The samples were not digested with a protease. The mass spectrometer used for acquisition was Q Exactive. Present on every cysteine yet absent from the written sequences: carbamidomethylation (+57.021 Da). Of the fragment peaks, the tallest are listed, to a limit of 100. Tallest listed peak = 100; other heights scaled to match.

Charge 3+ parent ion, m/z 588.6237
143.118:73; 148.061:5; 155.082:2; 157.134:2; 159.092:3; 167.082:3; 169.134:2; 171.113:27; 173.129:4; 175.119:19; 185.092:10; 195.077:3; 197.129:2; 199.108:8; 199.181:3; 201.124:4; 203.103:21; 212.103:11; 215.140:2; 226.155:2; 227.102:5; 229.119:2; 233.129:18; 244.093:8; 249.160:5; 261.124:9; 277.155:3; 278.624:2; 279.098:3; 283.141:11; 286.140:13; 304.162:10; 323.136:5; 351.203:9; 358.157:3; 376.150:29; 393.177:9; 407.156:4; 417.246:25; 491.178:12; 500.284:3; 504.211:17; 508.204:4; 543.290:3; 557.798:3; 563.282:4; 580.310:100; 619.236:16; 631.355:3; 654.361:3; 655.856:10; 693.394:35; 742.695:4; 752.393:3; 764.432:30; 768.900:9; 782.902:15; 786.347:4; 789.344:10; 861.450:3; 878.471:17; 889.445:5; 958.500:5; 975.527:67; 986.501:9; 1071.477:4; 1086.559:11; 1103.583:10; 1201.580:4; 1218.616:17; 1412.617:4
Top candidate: GIDPYDQPNAIYIER - confident, 99%
Share of listed intensity explained: 76%
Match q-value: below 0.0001
Protein match: Sortilin-related receptor (Sorl1, O88307)
Neutral mass: 1762.849 Da
Fragment annotation: 175.119 = y1, 304.162 = y2, 417.246 = y3, 580.310 = y4, 693.394 = y5, 764.432 = y6, 878.471 = y7, 975.527 = y8, 1103.583 = y9, 1218.616 = y10, 171.113 = b2, 286.140 = b3, 789.344 = b7, 1071.477 = b10, 563.282 = y4-NH3, 861.450 = y7-NH3, 958.500 = y8-NH3, 1086.559 = y9-NH3, 543.290 = y9-H2O(2+), 1201.580 = y10-NH3, 143.118 = a2, 201.124 = internal-ID-CO, 212.103 = internal-PN, 229.119 = internal-ID, 233.129 = internal-PY-CO, 244.093 = internal-DQ, 249.160 = internal-IY-CO, 261.124 = internal-PY, 277.155 = internal-IY, 279.098 = internal-YD, 283.141 = internal-PNA, 376.150 = internal-DPY, 407.156 = internal-YDQ, 491.178 = internal-DPYD, 504.211 = internal-PYDQ